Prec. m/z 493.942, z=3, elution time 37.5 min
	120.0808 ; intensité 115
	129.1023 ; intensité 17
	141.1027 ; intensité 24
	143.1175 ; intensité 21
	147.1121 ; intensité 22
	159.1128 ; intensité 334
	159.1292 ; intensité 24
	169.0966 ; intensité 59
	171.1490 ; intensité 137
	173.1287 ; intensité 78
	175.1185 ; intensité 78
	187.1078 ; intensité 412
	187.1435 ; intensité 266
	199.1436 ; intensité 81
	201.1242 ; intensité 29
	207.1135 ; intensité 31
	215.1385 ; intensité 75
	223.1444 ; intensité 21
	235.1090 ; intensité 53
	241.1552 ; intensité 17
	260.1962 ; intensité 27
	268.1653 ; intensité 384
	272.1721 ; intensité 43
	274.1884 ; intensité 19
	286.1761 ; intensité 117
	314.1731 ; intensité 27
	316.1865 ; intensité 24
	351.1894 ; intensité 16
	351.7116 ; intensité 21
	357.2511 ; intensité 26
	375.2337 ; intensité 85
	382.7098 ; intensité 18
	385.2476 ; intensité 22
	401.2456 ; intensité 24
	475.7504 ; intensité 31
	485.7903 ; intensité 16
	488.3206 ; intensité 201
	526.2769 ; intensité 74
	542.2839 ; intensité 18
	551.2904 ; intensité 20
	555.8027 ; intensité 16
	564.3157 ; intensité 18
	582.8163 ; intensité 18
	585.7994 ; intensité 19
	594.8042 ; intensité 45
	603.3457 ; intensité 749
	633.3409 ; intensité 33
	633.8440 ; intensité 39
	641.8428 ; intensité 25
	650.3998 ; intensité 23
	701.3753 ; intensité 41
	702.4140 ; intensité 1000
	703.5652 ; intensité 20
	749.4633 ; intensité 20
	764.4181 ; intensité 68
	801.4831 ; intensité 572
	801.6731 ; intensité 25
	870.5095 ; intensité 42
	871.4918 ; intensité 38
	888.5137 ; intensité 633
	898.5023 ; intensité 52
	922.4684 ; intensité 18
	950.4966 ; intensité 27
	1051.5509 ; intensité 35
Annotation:
175.12 y_1
272.17 y_2
764.42 y_7
382.71 y_7^2
950.50 y_8
475.75 y_8^2
1051.55 y_9
526.28 y_9^2
582.82 y_10^2
633.34 y_11^2
215.14 b_2
316.19 b_3
187.14 a_2
633.84 y_11^2 M+1
Sequence: TITITWGGQHIPR
Probability: 0.85
Runners-up: none
PTMs: none
Chemical formula: C67H106N20O18
Theoretical neutral mass: 1478.7994 Da
Backbone bonds with an ion: 7 of 12
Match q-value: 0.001
Residues whose order the peaks leave open: T1-I2, G7-I11

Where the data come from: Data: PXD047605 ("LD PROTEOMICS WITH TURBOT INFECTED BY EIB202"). Material from Scophthalmus maximus was analysed. Peptides were produced with trypsin as the protease. Run on Q Exactive HF, fragmented with HCD.